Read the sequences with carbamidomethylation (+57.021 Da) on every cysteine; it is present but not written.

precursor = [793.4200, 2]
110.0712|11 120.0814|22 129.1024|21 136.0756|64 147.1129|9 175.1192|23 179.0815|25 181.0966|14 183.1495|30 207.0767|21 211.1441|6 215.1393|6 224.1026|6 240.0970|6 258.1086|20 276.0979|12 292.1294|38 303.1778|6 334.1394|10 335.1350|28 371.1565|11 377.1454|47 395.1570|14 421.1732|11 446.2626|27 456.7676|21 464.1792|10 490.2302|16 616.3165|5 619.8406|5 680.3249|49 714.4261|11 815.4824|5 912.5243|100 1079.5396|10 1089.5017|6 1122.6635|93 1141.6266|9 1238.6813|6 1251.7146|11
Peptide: [Carbamyl]-YQEPIPTAQLVQR
Match confidence: firm
Modifications: carbamylation on the N-terminus | Theoretical neutral mass: 1584.8260 Da | Precursor error: -0.4 ppm | Intensity explained: 57% | Organism: Homo sapiens | Precursor neutral mass: 1584.825 Da
Marked peaks: imm. Y at 136.0756 | y1 at 175.1192 | a1 at 179.0815 | int. PI-CO at 183.1495 | b1 at 207.0767 | int. PI at 211.1441 | int. QE-H2O at 240.0970 | int. QE at 258.1086 | y2 at 303.1778 | b2 at 335.1350 | y8++ at 456.7676 | b3 at 464.1792 | y6 at 714.4261 | y7 at 815.4824 | y8 at 912.5243 | y10 at 1122.6635 | y11 at 1251.7146

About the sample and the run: Source species: Homo sapiens. Recorded for this sample: material: lung tissue; clinical group: lung squamous cell carcinoma tumor; method: label-free LC-MS/MS, Q Exactive, basic reversed-phase fractionation; fraction: bRPLC fraction 02. Ions fragmented via HCD.